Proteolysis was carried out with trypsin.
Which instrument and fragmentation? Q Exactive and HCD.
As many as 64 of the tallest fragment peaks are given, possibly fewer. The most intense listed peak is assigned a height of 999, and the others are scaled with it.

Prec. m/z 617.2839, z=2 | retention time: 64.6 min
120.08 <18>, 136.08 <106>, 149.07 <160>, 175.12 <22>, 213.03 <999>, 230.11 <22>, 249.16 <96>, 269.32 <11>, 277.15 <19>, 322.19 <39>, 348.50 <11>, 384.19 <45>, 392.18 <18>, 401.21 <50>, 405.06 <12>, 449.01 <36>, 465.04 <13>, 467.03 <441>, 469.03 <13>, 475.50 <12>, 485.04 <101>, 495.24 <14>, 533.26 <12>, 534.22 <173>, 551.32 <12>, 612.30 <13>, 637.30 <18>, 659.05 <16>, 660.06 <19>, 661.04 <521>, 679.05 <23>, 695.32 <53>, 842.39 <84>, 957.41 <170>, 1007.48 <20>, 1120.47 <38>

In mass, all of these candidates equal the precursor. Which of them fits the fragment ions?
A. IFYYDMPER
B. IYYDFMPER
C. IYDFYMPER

C (IYDFYMPER). The b and y ion matches total 3 for A, 5 for B and 8 for C.

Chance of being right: 99%
Labelled peaks: 175.12 y1 | 401.21 y3 | 695.32 y5 | 842.39 y6 | 957.41 y7 | 1120.47 y8 | 277.15 b2 | 392.18 b3 | 384.19 y3-NH3 | 249.16 a2 | 120.08 immonium F | 136.08 immonium Y